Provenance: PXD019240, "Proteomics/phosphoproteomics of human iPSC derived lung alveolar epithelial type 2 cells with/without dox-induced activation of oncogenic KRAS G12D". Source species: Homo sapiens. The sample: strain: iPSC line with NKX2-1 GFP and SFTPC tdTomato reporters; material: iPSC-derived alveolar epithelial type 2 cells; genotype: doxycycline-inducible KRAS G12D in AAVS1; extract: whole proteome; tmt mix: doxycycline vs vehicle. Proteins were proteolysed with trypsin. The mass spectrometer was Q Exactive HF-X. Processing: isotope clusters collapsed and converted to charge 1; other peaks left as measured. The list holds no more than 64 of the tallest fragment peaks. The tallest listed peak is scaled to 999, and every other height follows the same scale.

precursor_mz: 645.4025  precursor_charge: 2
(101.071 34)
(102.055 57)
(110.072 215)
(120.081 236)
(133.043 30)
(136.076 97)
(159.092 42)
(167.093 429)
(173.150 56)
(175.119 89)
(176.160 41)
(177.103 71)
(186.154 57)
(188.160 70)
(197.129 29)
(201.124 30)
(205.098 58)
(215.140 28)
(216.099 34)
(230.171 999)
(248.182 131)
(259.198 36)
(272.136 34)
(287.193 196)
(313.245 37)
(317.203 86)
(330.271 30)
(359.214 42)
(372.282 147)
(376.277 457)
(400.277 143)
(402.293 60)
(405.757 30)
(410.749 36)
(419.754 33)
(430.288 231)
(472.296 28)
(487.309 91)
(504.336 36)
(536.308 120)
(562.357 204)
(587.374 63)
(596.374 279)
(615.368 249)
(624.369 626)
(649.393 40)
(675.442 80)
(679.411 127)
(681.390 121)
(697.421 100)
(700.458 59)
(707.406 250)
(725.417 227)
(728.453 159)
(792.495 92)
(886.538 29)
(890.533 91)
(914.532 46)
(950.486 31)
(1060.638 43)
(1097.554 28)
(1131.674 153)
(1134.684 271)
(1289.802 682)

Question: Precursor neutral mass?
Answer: A neutral mass of 1288.790 Da follows from (m/z − 1.00728) × 2.

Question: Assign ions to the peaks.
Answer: {"376.277": "y1", "562.357": "y2", "675.442": "y3", "890.533": "y5", "287.193": "b1", "400.277": "b2", "487.309": "b3", "615.368": "b4", "728.453": "b5", "914.532": "b6", "259.198": "a1", "372.282": "a2", "587.374": "a4", "700.458": "a5", "886.538": "a6", "1289.802": "p", "101.071": "Imm-Q", "159.092": "Imm-W", "230.171": "whole tag"}

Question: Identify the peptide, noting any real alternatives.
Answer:
- [TMT6plex]-GISQLWK[TMT6plex] (prob. 0.99)

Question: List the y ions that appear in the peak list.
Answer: y1, y2, y3 and y5.

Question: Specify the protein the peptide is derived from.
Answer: Nuclear envelope pore membrane protein POM 121 (POM121, Q96HA1), residues 422 to 428 (other genes whose proteins hold it: 1).

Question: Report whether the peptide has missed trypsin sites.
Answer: None present.